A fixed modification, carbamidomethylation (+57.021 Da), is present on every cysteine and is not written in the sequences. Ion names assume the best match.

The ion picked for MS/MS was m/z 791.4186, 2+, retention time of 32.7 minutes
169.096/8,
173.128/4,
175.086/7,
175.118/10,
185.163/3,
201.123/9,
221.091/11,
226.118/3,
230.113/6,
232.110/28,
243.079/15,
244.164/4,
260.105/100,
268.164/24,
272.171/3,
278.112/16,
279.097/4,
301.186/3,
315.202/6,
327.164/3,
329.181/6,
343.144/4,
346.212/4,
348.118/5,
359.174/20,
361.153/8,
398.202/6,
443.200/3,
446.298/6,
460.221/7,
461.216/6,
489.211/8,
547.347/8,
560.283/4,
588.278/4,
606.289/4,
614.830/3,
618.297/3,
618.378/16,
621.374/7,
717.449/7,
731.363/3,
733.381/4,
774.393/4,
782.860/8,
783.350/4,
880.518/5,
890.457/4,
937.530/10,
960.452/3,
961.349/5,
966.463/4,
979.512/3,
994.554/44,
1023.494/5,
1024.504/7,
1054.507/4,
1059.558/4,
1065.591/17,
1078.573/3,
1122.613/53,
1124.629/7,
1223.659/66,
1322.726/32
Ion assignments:
446.298 → y4
547.347 → y5
618.378 → y6
717.449 → y7
880.518 → y8
937.530 → y9
994.554 → y10
1065.591 → y11
1122.613 → y12
1223.659 → y13
1322.726 → y14
260.105 → b2
359.174 → b3
460.221 → b4
588.278 → b6
232.110 → a2
560.283 → a6
173.128 → VT-CO internal
201.123 → VT internal
221.091 → GY internal
230.113 → TGA internal
278.112 → GGY internal
329.181 → VTGA internal
343.144 → CVT-H2O internal
361.153 → CVT internal
Top candidate: VCVTGAGGYVATSLVK
Confidence in the match: 0.99
Cleavages seen: 11 of 15
Protein match: Cinnamoyl-CoA reductase 2-like (LOC104231439, A0A1U7WZC0)
Neutral mass: 1580.823 Da
Order not fixed by the main ion series: V1-C2, S13-K16

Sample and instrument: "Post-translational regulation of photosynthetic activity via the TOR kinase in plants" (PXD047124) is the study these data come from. Sample from Nicotiana benthamiana. Sample conditions: material: leaf; treatment: biotin labelling; time: 30 min; extract: streptavidin enrichment of biotinylated proteins. For digestion, trypsin was used. Acquired on Q Exactive with HCD.